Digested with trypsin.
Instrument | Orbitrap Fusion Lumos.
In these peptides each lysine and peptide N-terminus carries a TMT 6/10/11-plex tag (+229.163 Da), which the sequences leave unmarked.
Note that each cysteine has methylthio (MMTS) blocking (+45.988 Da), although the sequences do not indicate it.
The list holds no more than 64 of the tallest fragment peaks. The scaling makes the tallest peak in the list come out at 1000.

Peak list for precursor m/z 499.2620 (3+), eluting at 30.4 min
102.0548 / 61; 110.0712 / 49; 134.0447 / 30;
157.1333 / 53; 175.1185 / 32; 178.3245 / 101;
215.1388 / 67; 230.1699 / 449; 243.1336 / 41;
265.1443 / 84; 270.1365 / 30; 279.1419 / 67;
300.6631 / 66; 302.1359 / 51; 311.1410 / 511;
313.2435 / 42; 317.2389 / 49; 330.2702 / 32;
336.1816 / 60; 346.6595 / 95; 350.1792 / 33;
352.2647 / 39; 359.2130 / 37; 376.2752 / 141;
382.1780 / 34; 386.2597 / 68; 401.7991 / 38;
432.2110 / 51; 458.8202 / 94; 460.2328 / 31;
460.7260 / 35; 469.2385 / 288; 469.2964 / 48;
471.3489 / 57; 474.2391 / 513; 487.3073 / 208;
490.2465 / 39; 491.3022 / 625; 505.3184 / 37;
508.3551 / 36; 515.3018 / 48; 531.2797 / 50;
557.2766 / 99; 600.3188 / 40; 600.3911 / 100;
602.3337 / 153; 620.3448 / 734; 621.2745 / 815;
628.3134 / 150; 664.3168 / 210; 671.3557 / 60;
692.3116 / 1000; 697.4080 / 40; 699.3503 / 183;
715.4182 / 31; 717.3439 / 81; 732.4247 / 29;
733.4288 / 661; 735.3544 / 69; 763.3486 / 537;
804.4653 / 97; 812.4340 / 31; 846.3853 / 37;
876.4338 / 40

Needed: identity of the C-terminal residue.
It is aspartate (D).

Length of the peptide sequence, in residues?
9 amino acid residues.

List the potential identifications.
EDM(+15.99)AALEKD
Certainty: 0.99

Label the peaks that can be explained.
102.05 = imm E, 134.04 = y1, 215.14 = int LE-CO, 230.17 = cleaved tag, 243.13 = int LE, 359.21 = b1, 469.30 = int EK-H2O, 474.24 = b2, 487.31 = int EK, 491.30 = y2, 557.28 = b3-CH4SO, 600.39 = int LEK, 602.33 = y3-H2O, 620.34 = y3, 621.27 = b3, 628.31 = b4-CH4SO, 664.32 = a4, 692.31 = b4, 699.35 = b5-CH4SO, 715.42 = y4-H2O, 733.43 = y4, 735.35 = a5, 763.35 = b5, 804.47 = y5, 812.43 = b6-CH4SO, 876.43 = b6

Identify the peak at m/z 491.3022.
The peak at m/z 491.3022 belongs to y2, i.e. the last 2 residues (KD), charge 1+.

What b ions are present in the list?
b1, b2, b3, b4, b5 and b6.